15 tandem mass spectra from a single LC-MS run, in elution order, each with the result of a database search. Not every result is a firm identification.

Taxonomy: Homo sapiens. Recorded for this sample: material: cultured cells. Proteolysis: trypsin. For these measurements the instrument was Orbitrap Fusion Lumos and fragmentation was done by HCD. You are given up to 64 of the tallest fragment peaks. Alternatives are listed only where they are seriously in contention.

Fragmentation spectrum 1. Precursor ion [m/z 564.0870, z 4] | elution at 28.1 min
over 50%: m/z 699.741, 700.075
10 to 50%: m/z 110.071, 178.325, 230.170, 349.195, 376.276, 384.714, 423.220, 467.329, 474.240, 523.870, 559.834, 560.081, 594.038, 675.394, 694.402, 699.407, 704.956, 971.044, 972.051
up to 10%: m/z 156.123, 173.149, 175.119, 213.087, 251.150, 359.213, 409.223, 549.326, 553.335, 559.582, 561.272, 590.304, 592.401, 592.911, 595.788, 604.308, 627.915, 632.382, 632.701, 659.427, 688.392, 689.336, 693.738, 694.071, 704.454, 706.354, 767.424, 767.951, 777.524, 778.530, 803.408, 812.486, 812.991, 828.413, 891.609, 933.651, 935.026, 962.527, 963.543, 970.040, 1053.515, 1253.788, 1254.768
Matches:
1. [+229.1629]-EDSQRPGAHLTVK[+229.1629]K[+229.1629], probability 0.99
Fragment assignments: 376.276 -> y1, 933.651 -> y4, 467.329 -> y4²⁺, 523.870 -> y5²⁺, 592.401 -> y6²⁺, 627.915 -> y7²⁺, 704.956 -> y9²⁺, 594.038 -> y12³⁺, 632.382 -> y13³⁺, 359.213 -> b1, 474.240 -> b2, 561.272 -> b3, 689.336 -> b4, 423.220 -> b5²⁺, 604.308 -> b9²⁺, 828.413 -> b5-NH3, 1053.515 -> b8-NH3, 595.788 -> b9-NH3²⁺, 559.582 -> parent-H2O⁴⁺, 559.834 -> parent-NH3⁴⁺, 110.071 -> imm H, 230.170 -> whole tag, 560.081 -> parent-NH3⁴⁺ iso1

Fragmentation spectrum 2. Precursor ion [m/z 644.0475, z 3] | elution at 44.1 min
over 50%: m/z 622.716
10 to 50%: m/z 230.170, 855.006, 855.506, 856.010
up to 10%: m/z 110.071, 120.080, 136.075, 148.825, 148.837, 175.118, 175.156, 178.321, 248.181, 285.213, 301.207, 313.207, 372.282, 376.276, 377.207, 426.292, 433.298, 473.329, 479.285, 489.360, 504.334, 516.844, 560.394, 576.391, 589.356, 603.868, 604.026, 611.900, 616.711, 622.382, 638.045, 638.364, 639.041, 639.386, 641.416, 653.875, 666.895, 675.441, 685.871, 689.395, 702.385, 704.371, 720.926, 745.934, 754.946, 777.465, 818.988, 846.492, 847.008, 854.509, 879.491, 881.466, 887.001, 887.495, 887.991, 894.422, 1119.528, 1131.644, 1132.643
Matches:
1. [+229.1629]-M[+15.9949]IYASSK[+229.1629]DAIK[+229.1629], probability 0.90
Fragment assignments: 376.276 -> y1, 489.360 -> y2, 560.394 -> y3, 516.844 -> y5²⁺, 603.868 -> y7²⁺, 639.386 -> y8²⁺, 720.926 -> y9²⁺, 777.465 -> y10²⁺, 377.207 -> b1, 685.871 -> b8²⁺, 426.292 -> b2-CH4SO, 589.356 -> b3-CH4SO, 622.716 -> parent-CH4SO³⁺, 638.045 -> parent-H2O³⁺, 638.364 -> parent-NH3³⁺, 136.075 -> imm Y, 230.170 -> whole tag

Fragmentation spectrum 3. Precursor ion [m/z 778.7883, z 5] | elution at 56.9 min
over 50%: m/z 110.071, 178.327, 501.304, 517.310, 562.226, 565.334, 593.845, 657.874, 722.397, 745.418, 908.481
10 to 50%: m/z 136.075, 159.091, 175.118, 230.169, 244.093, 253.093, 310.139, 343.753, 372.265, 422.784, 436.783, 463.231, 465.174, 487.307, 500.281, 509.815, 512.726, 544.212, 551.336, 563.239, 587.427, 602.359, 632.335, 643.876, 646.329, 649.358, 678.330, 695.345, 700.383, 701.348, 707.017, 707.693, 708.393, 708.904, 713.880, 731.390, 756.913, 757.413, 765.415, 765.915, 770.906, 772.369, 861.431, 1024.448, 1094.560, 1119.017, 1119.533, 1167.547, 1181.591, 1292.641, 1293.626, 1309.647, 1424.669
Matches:
1. [+229.1629]-K[+229.1629]VGEEQGQENPPDHDPIHDQSWYLDQTLR, probability 0.99
Fragment assignments: 175.118 -> y1, 517.310 -> y4, 632.335 -> y5, 745.418 -> y6, 908.481 -> y7, 1094.560 -> y8, 1181.591 -> y9, 1309.647 -> y10, 1424.669 -> y11, 587.427 -> b1, 343.753 -> b2²⁺, 372.265 -> b3²⁺, 436.783 -> b4²⁺, 501.304 -> b5²⁺, 565.334 -> b6²⁺, 593.845 -> b7²⁺, 657.874 -> b8²⁺, 722.397 -> b9²⁺, 707.017 -> b15³⁺, 500.281 -> y4-NH3, 1292.641 -> y10-NH3, 646.329 -> y10-H2O²⁺, 772.369 -> y12-H2O²⁺, 649.358 -> b8-NH3²⁺, 713.880 -> b9-NH3²⁺, 770.906 -> b10-NH3²⁺, 244.093 -> internal-EN, 253.093 -> internal-DH, 310.139 -> internal-PPD, 463.231 -> internal-WYL, 465.174 -> internal-PDHD, 562.226 -> internal-PPDHD, 110.071 -> imm H, 136.075 -> imm Y, 159.091 -> imm W, 230.169 -> whole tag

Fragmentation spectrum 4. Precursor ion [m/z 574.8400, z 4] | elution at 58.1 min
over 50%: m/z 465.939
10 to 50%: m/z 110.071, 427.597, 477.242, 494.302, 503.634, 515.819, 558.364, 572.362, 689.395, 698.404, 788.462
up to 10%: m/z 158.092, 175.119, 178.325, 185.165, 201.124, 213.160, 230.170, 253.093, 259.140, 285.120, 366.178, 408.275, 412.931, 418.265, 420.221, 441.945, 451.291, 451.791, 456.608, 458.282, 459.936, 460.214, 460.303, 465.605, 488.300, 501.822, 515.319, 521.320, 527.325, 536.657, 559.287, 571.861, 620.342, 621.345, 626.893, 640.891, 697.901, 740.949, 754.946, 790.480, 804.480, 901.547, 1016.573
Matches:
1. [+229.1629]-LDK[+229.1629]SQIHDIVLVGGSTR, probability 0.99
Fragment assignments: 175.119 -> y1, 420.221 -> y4, 477.242 -> y5, 689.395 -> y7, 788.462 -> y8, 901.547 -> y9, 1016.573 -> y10, 458.282 -> b2, 408.275 -> b3²⁺, 451.791 -> b4²⁺, 515.819 -> b5²⁺, 572.362 -> b6²⁺, 640.891 -> b7²⁺, 427.597 -> b7³⁺, 698.404 -> b8²⁺, 465.939 -> b8³⁺, 754.946 -> b9²⁺, 503.634 -> b9³⁺, 804.480 -> b10²⁺, 536.657 -> b10³⁺, 158.092 -> y1-NH3, 259.140 -> y2-NH3, 460.214 -> y5-NH3, 559.287 -> y6-NH3, 185.165 -> internal-IV-CO, 213.160 -> internal-IV, 253.093 -> internal-HD, 366.178 -> internal-IHD, 110.071 -> imm H, 230.170 -> whole tag

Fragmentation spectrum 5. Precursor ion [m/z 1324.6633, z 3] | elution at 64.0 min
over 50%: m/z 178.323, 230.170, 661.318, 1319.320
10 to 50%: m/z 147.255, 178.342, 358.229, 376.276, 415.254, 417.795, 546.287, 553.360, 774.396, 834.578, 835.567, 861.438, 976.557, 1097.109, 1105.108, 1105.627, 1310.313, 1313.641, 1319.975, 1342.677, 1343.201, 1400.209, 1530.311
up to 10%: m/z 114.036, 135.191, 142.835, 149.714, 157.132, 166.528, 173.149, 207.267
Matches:
1. [+229.1629]-QGMDLSANQDEETDQETFQLEIDRDTK[+229.1629]K[+229.1629], probability 0.90
Fragment assignments: 376.276 -> y1, 834.578 -> y3, 417.795 -> y3²⁺, 553.360 -> y5²⁺, 976.557 -> y12²⁺, 1105.108 -> y14²⁺, 358.229 -> b1, 415.254 -> b2, 546.287 -> b3, 661.318 -> b4, 774.396 -> b5, 861.438 -> b6, 230.170 -> whole tag

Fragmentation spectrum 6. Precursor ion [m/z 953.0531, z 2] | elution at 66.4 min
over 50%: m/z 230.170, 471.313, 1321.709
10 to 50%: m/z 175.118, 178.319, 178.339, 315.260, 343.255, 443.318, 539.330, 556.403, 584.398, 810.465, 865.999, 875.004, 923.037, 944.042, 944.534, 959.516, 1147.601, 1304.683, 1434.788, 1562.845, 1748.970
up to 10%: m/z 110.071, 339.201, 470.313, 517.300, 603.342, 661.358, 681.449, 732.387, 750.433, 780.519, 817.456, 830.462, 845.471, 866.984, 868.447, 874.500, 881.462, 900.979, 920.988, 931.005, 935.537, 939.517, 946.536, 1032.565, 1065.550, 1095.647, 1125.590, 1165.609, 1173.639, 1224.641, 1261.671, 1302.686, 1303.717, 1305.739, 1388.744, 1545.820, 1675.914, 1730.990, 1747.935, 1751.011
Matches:
1. [+229.1629]-LQLPVWEYK[+229.1629]DR, probability 0.99
Fragment assignments: 175.118 -> y1, 810.465 -> y4, 939.517 -> y5, 1125.590 -> y6, 1321.709 -> y8, 661.358 -> y8²⁺, 1434.788 -> y9, 1562.845 -> y10, 343.255 -> b1, 471.313 -> b2, 584.398 -> b3, 681.449 -> b4, 780.519 -> b5, 1095.647 -> b7, 1730.990 -> b10, 865.999 -> b10²⁺, 1304.683 -> y8-NH3, 1545.820 -> y10-NH3, 315.260 -> a1, 443.318 -> a2, 556.403 -> a3, 944.042 -> parent-H2O²⁺, 944.534 -> parent-NH3²⁺, 339.201 -> internal-QLP, 1032.565 -> internal-PVWEYK[+229.1629], 230.170 -> whole tag

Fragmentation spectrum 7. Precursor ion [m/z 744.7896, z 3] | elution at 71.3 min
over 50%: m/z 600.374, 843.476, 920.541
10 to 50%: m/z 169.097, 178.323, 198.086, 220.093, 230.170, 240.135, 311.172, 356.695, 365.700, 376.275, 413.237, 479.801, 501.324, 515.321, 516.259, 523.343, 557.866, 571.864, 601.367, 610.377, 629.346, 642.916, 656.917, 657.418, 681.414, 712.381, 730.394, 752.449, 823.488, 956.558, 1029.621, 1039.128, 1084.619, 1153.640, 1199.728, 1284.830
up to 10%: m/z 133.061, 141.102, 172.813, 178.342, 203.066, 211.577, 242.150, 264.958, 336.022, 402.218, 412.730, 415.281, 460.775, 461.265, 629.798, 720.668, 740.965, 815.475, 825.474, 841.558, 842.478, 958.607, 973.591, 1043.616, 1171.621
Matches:
1. [+229.1629]-ELK[+229.1629]EALGIPAAASFK[+229.1629], probability 0.99
Fragment assignments: 376.275 -> y1, 523.343 -> y2, 610.377 -> y3, 681.414 -> y4, 752.449 -> y5, 823.488 -> y6, 920.541 -> y7, 460.775 -> y7²⁺, 415.281 -> b3²⁺, 958.607 -> b4, 479.801 -> b4²⁺, 515.321 -> b5²⁺, 571.864 -> b6²⁺, 1199.728 -> b7, 600.374 -> b7²⁺, 656.917 -> b8²⁺, 740.965 -> b10²⁺, 141.102 -> internal-PA-CO, 169.097 -> internal-PA, 240.135 -> internal-PAA, 242.150 -> internal-ALG, 311.172 -> internal-PAAA, 230.170 -> whole tag, 657.418 -> b8²⁺ iso1

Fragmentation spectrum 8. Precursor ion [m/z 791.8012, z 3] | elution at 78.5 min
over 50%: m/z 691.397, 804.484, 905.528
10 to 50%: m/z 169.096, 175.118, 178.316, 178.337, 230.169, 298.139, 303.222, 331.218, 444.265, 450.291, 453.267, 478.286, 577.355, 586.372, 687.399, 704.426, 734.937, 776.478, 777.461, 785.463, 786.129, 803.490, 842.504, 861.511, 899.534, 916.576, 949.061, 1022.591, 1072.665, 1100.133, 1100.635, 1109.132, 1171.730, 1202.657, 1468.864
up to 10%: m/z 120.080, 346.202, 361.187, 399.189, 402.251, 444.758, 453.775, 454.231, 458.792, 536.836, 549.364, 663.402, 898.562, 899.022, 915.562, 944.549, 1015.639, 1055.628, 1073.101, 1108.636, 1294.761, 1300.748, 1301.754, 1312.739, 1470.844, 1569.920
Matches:
1. [+229.1629]-TFVNITPAEVGVLVGK[+229.1629]DR, probability 0.99
Fragment assignments: 175.118 -> y1, 704.426 -> y4, 803.490 -> y5, 402.251 -> y5²⁺, 916.576 -> y6, 458.792 -> y6²⁺, 1015.639 -> y7, 1072.665 -> y8, 536.836 -> y8²⁺, 1171.730 -> y9, 586.372 -> y9²⁺, 1468.864 -> y12, 734.937 -> y12²⁺, 1569.920 -> y13, 785.463 -> y13²⁺, 899.022 -> y15²⁺, 331.218 -> b1, 478.286 -> b2, 577.355 -> b3, 691.397 -> b4, 804.484 -> b5, 905.528 -> b6, 1202.657 -> b9, 1100.133 -> b17²⁺, 687.399 -> y4-NH3, 898.562 -> y6-H2O, 303.222 -> a1, 450.291 -> a2, 549.364 -> a3, 663.402 -> a4, 786.129 -> parent-NH3³⁺, 169.096 -> internal-PA, 298.139 -> internal-PAE, 361.187 -> internal-FVN, 399.189 -> internal-TPAE, 454.231 -> internal-PAEVG, 120.080 -> imm F, 230.169 -> whole tag, 1100.635 -> b17²⁺ iso1

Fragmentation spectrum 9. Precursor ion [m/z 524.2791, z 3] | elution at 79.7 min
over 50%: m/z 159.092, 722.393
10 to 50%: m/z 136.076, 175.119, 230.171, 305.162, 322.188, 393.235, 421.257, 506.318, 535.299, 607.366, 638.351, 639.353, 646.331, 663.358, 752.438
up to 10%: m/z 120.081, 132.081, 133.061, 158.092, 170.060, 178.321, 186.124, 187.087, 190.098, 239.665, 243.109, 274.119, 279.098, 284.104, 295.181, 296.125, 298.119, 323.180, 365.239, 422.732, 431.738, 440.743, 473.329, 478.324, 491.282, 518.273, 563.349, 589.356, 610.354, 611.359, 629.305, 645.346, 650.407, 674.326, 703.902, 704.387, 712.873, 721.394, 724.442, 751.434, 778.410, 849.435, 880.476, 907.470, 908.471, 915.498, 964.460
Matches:
1. [+229.1629]-YITDWQNVFR, probability 0.99
Fragment assignments: 175.119 -> y1, 322.188 -> y2, 421.257 -> y3, 535.299 -> y4, 663.358 -> y5, 849.435 -> y6, 964.460 -> y7, 393.235 -> b1, 506.318 -> b2, 607.366 -> b3, 722.393 -> b4, 908.471 -> b5, 158.092 -> y1-NH3, 305.162 -> y2-NH3, 646.331 -> y5-NH3, 589.356 -> b3-H2O, 704.387 -> b4-H2O, 365.239 -> a1, 478.324 -> a2, 880.476 -> a5, 518.273 -> parent-H2O³⁺, 243.109 -> internal-QN, 120.081 -> imm F, 136.076 -> imm Y, 159.092 -> imm W, 230.171 -> whole tag

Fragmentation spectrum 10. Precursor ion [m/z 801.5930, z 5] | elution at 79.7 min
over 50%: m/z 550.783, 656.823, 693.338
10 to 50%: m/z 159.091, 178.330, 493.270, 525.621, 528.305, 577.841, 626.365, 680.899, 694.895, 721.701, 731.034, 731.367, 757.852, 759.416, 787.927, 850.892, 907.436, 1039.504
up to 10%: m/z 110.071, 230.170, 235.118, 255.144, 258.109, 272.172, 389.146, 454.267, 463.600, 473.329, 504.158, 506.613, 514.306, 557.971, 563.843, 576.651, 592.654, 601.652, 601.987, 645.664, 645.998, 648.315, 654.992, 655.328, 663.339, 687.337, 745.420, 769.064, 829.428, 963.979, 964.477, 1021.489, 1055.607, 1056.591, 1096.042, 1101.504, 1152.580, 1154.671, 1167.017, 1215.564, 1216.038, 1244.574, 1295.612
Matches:
1. [+229.1629]-ALDRLQEVPHEGPMC[+57.0215]DLLWSDPDDRGGWGISPR, probability 0.99
Fragment assignments: 272.172 -> y2, 829.428 -> y8, 493.270 -> y9²⁺, 550.783 -> y10²⁺, 656.823 -> y12²⁺, 757.852 -> y14²⁺, 850.892 -> y15²⁺, 907.436 -> y16²⁺, 963.979 -> y17²⁺, 1021.489 -> y18²⁺, 1101.504 -> y19²⁺, 1167.017 -> y20²⁺, 1055.607 -> b7, 528.305 -> b7²⁺, 1154.671 -> b8, 577.841 -> b8²⁺, 626.365 -> b9²⁺, 694.895 -> b10²⁺, 463.600 -> b10³⁺, 759.416 -> b11²⁺, 506.613 -> b11³⁺, 787.927 -> b12²⁺, 525.621 -> b12³⁺, 557.971 -> b13³⁺, 601.652 -> b14³⁺, 654.992 -> b15³⁺, 1039.504 -> b16²⁺, 693.338 -> b16³⁺, 1096.042 -> b17²⁺, 731.034 -> b17³⁺, 1152.580 -> b18²⁺, 255.144 -> y2-NH3, 1295.612 -> y12-NH3, 648.315 -> y12-NH3²⁺, 235.118 -> internal-PH, 258.109 -> internal-QE, 389.146 -> internal-C[+57.0215]DL, 504.158 -> internal-PMC[+57.0215]D, 110.071 -> imm H, 159.091 -> imm W, 230.170 -> whole tag, 601.987 -> b14³⁺ iso1, 655.328 -> b15³⁺ iso1, 731.367 -> b17³⁺ iso1, 964.477 -> y17²⁺ iso1

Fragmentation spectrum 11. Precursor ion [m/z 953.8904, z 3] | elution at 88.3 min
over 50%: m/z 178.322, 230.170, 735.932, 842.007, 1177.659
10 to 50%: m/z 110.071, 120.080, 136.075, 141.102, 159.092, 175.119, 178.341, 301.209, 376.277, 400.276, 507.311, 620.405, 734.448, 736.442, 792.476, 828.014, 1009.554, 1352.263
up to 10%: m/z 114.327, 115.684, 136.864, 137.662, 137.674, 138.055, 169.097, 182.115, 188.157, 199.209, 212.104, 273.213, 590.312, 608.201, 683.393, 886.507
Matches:
1. [+229.1629]-AVGPEITK[+229.1629]TDLVPAFQNLMK[+229.1629], probability 0.99
Fragment assignments: 376.277 -> y1, 507.311 -> y2, 620.405 -> y3, 734.448 -> y4, 1009.554 -> y6, 1177.659 -> y8, 301.209 -> b1, 400.276 -> b2, 683.393 -> b5, 735.932 -> b10²⁺, 792.476 -> b11²⁺, 842.007 -> b12²⁺, 273.213 -> a1, 141.102 -> internal-PA-CO, 169.097 -> internal-PA, 120.080 -> imm F, 230.170 -> whole tag

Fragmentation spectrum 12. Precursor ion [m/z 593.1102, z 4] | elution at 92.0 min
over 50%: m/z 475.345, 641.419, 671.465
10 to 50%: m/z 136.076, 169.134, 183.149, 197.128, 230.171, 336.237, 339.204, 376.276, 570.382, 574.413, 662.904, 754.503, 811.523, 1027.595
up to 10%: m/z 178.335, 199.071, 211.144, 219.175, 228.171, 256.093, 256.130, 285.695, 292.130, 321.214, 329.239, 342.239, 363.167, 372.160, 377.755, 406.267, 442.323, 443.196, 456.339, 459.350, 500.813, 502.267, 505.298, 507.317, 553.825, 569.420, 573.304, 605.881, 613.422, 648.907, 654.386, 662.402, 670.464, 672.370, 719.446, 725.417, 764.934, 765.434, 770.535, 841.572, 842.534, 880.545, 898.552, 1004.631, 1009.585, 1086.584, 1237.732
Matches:
1. [+229.1629]-VLQALGSEPIQYAVPVVK[+229.1629], probability 0.99
Fragment assignments: 376.276 -> y1, 475.345 -> y2, 574.413 -> y3, 671.465 -> y4, 336.237 -> y4²⁺, 770.535 -> y5, 841.572 -> y6, 1004.631 -> y7, 329.239 -> b1, 442.323 -> b2, 570.382 -> b3, 641.419 -> b4, 754.503 -> b5, 811.523 -> b6, 898.552 -> b7, 1027.595 -> b8, 1237.732 -> b10, 880.545 -> b7-H2O, 1009.585 -> b8-H2O, 613.422 -> a4, 169.134 -> internal-VP-CO, 183.149 -> internal-PI-CO, 197.128 -> internal-VP, 211.144 -> internal-PI, 292.130 -> internal-QY, 339.204 -> internal-PIQ, 363.167 -> internal-QYA, 502.267 -> internal-PIQY, 573.304 -> internal-PIQYA, 672.370 -> internal-PIQYAV, 136.076 -> imm Y, 230.171 -> whole tag

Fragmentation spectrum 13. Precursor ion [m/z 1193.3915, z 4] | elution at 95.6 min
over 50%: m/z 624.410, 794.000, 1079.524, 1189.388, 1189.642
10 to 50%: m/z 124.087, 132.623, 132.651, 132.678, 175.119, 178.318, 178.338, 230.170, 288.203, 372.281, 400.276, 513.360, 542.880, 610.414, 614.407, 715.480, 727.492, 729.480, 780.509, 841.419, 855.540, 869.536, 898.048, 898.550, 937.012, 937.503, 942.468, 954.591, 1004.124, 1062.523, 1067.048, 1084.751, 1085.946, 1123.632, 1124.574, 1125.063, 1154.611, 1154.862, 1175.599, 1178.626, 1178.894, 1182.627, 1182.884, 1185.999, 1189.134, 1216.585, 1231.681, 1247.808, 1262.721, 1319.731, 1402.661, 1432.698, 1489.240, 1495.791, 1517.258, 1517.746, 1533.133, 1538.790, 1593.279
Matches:
1. [+229.1629]-GILTLK[+229.1629]YPIEHGIITNWDDMEK[+229.1629]IWHHTFYNELR, probability 0.99
Fragment assignments: 175.119 -> y1, 288.203 -> y2, 841.419 -> y6, 942.468 -> y7, 1079.524 -> y8, 1216.585 -> y9, 1402.661 -> y10, 937.012 -> y12²⁺, 1067.048 -> y14²⁺, 400.276 -> b2, 513.360 -> b3, 614.407 -> b4, 727.492 -> b5, 1084.751 -> b6, 542.880 -> b6²⁺, 1247.808 -> b7, 624.410 -> b7²⁺, 729.480 -> b9²⁺, 794.000 -> b10²⁺, 1004.124 -> b14²⁺, 1319.731 -> b19²⁺, 1085.946 -> b22³⁺, 1123.632 -> b23³⁺, 372.281 -> a2, 1189.134 -> parent-NH3⁴⁺, 230.170 -> whole tag, 1189.388 -> parent-NH3⁴⁺ iso1, 1189.642 -> parent-NH3⁴⁺ iso2

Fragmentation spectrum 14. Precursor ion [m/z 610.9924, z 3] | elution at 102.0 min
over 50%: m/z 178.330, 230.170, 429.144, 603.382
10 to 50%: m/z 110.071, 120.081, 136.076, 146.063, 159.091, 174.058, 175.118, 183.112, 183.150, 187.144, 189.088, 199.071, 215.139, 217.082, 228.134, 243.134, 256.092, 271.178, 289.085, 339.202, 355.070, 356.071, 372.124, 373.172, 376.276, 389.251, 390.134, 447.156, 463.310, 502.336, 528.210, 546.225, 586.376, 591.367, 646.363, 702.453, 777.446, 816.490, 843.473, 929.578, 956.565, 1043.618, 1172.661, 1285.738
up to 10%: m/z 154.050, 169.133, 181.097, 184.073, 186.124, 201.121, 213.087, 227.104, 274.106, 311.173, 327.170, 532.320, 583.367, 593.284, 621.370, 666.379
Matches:
1. [+42.0106]-MDTGVIEGGLNVTLTIR, probability 0.99
Fragment assignments: 175.118 -> y1, 389.251 -> y3, 502.336 -> y4, 603.382 -> y5, 702.453 -> y6, 816.490 -> y7, 929.578 -> y8, 1043.618 -> y10, 1172.661 -> y11, 1285.738 -> y12, 174.058 -> b1, 289.085 -> b2, 390.134 -> b3, 447.156 -> b4, 546.225 -> b5, 271.178 -> y2-NH3, 186.124 -> y3-H2O²⁺, 372.124 -> b3-H2O, 429.144 -> b4-H2O, 528.210 -> b5-H2O, 146.063 -> a1, 183.112 -> internal-VT-H2O, 187.144 -> internal-TL-CO, 189.088 -> internal-DT-CO, 199.071 -> internal-DT-H2O, 201.121 -> internal-VT, 215.139 -> internal-TL, 217.082 -> internal-DT, 228.134 -> internal-LN, 243.134 -> internal-IE, 373.172 -> internal-DTGV

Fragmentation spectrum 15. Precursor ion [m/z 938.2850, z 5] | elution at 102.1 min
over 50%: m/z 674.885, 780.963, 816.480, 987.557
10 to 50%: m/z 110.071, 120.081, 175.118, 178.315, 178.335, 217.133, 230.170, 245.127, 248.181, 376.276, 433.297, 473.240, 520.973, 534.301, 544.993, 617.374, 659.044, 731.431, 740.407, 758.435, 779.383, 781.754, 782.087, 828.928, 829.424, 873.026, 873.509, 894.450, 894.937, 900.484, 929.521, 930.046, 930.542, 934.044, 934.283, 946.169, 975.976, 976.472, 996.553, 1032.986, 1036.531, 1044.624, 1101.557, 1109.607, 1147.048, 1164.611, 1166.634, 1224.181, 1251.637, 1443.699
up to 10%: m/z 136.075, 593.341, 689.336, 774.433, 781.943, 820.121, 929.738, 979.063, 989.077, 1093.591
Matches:
1. [+229.1629]-AAFNSGK[+229.1629]VDIVAINDPFIDLNYMVYM[+15.9949]FQYDSTHGK[+229.1629], probability 0.55
2. [+229.1629]-AAFNSGK[+229.1629]VDIVAINDPFIDLNYM[+15.9949]VYMFQYDSTHGK[+229.1629], probability 0.30
The peaks do not settle the modification site.
Fragment assignments (best match): 376.276 -> y1, 433.297 -> y2, 758.435 -> y5, 1036.531 -> y7, 617.374 -> b8²⁺, 674.885 -> b9²⁺, 731.431 -> b10²⁺, 780.963 -> b11²⁺, 816.480 -> b12²⁺, 873.026 -> b13²⁺, 930.046 -> b14²⁺, 987.557 -> b15²⁺, 1109.607 -> b17²⁺, 217.133 -> internal-PF-CO, 245.127 -> internal-PF, 473.240 -> internal-DPFI, 110.071 -> imm H, 120.081 -> imm F, 136.075 -> imm Y, 230.170 -> whole tag, 930.542 -> b14²⁺ iso1